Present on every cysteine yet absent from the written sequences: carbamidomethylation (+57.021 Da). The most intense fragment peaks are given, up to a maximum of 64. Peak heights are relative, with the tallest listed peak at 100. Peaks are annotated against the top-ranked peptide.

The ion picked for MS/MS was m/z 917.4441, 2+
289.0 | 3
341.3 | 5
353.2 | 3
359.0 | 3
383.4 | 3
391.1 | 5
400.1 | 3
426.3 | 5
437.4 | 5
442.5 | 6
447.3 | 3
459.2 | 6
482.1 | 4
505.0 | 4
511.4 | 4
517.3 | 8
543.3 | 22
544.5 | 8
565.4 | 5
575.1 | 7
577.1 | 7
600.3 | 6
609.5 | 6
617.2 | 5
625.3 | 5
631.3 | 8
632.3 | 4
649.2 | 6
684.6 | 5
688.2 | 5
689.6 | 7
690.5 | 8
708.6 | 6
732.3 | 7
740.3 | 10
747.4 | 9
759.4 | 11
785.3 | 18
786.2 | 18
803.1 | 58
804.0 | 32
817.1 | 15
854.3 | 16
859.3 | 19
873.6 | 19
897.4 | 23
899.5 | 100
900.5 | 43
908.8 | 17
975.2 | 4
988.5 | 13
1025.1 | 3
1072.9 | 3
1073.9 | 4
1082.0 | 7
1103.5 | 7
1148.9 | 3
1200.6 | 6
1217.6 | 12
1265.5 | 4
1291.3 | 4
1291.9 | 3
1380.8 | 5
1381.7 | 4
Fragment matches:
517.3  y4
631.3  y5
759.4  y6
873.6  y7
988.5  y8
1103.5  y9
1217.6  y10
609.5  y10^2+
747.4  y12^2+
341.3  b3
543.3  y9-18^2+
426.3  a4
632.3  y5 iso1
First choice: LLNLYNDN(+0.98)NKNNNNR
Conf.: probable, 85%
Other candidates: LLNLYNDNN(+0.98)KNNNNR (outside chance, 10%)
These differ only in where the modification sits.
Mass error: -1.6 ppm; Explained intensity: 19%; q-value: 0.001; Protein's organism: Saccharomyces cerevisiae; Precursor neutral mass: 1832.874 Da

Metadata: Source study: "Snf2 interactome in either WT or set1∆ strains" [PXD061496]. Sample organism: Saccharomyces cerevisiae. The study asks whether the histone H3K4 methyltransferase complex SET1C/COMPASS interacts with and methylates the SWI/SNF remodeler subunit Snf2 in vivo. GFP-tagged Snf2 was affinity-purified with GFP nanobodies from wild-type and set1 deletion yeast strains (three biological replicates each, plus untagged controls), and co-purifying proteins and modifications were identified by LC-MS/MS. Recorded for this sample: material: Snf2-GFP affinity purification; extract: GFP nanobody pull-down, in-gel trypsin digest. Digestion: trypsin. Instrument = Orbitrap Fusion. The fragment scans are low resolution (about ±0.5 m/z).